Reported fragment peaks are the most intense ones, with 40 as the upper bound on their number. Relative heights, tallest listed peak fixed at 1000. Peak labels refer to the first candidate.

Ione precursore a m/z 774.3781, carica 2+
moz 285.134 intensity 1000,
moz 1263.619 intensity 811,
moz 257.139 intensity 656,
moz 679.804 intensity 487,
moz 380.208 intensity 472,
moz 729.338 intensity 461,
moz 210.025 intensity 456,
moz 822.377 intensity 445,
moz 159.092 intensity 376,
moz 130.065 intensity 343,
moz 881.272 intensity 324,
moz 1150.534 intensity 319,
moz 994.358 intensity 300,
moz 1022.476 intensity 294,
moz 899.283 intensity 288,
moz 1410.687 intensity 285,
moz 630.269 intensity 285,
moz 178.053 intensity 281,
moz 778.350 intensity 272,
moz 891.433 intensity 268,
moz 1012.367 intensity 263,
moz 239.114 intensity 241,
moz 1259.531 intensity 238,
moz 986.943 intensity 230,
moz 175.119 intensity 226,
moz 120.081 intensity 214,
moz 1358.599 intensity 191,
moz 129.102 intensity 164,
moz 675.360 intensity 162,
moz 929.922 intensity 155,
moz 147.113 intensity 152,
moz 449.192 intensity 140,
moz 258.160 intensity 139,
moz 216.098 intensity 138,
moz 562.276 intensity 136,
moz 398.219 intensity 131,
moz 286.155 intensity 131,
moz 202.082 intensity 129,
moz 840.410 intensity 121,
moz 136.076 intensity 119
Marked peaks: [(175.12, "y1+"), (449.19, "y3+"), (778.35, "y6+"), (891.43, "y7+"), (1022.48, "y8+"), (1150.53, "y9+"), (1263.62, "y10+"), (1410.69, "y11+"), (285.13, "b2+"), (398.22, "b3+"), (380.21, "b3-H2O+"), (840.41, "b7-NH3+"), (257.14, "a2+"), (120.08, "imm. F")]
Sequences that fit: {"HFLQMLSLENC(cam)R": "99%"}
PTMs: carbamidomethylation on C11 | Formula: C66H106N20O19S2 | Theoretical neutral mass: 1546.7385 Da | Backbone bonds with an ion: 8 of 11 | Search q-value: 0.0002 | Protein match: NACHT, LRR and PYD domains-containing protein 7 (NLRP7, Q8WX94) | Protein's organism: Homo sapiens | Order taken from the database: S7-E9, N10-C11

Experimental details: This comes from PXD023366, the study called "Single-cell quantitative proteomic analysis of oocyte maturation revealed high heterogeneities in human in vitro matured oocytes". The sample was taken from Homo sapiens. The peptides result from digestion with trypsin. These are HCD spectra acquired on Q Exactive HF.